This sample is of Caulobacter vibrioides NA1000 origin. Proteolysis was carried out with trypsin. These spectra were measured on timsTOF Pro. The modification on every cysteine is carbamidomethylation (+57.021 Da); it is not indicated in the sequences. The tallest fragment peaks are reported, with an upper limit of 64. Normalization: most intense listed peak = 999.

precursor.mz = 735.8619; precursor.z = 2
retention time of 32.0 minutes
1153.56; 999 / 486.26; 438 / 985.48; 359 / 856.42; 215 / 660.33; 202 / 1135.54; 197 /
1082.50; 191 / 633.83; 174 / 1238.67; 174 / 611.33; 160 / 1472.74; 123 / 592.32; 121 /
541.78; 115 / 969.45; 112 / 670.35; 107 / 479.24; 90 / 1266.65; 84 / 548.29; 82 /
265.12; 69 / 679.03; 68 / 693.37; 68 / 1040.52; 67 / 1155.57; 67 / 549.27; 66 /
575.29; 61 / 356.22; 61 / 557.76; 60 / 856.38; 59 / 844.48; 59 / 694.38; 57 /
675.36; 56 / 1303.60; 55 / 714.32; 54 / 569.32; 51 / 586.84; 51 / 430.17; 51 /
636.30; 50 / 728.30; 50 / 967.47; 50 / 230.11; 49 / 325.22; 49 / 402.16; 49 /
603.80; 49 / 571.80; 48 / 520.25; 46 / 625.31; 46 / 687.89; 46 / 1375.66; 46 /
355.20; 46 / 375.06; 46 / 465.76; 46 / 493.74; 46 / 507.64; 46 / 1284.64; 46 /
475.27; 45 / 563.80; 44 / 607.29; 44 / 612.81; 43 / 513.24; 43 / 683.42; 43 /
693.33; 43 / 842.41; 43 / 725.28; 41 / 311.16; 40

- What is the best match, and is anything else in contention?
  {"QGHVGLTYEPALAD": "99%"}

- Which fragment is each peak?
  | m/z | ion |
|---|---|
| 486.26 | y5 |
| 479.24 | b5 |
| 592.32 | b6 |
| 693.37 | b7 |
| 856.42 | b8 |
| 985.48 | b9 |
| 541.78 | b10^2 |
| 1153.56 | b11 |
| 1266.65 | b12 |
| 633.83 | b12^2 |
| 575.29 | b6-NH3 |
| 675.36 | b7-H2O |
| 967.47 | b9-H2O |
| 1135.54 | b11-H2O |
| 625.31 | b12-NH3^2 |
| 660.33 | b13-H2O^2 |

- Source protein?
  Carboxypeptidase G2 (CCNA_01677, A0A0H3C8N3), residues 182 to 195.